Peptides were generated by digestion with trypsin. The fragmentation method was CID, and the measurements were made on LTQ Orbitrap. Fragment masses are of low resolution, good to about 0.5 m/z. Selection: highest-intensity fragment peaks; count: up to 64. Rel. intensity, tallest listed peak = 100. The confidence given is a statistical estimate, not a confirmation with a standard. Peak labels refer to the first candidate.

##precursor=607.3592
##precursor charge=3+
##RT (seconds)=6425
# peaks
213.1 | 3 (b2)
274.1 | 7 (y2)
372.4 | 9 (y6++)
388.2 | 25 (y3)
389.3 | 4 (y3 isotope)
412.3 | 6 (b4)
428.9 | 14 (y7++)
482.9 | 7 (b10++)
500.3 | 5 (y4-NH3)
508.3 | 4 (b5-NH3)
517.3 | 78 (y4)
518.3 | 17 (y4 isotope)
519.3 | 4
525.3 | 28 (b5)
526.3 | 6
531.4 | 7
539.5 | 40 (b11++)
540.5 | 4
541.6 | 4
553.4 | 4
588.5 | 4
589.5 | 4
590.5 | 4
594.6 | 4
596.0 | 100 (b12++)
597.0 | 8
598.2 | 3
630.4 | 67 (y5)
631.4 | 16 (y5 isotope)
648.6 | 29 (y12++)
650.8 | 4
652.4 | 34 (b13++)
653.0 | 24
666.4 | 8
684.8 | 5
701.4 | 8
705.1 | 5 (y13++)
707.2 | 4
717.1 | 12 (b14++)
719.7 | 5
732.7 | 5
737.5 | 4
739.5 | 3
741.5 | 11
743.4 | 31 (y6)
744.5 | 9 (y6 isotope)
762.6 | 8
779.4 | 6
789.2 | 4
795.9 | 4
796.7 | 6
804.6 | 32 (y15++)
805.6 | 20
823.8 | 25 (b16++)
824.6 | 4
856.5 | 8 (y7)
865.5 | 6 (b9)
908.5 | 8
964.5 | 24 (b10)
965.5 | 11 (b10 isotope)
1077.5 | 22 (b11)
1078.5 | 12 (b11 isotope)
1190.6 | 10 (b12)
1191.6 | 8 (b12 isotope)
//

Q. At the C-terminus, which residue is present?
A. Arginine (R).

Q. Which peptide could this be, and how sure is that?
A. LVAQIPEGGVLLLENVR
Confidence in the match: firm, 99%

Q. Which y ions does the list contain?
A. y2, y3, y4, y5, y6, y7, y12, y13 and y15.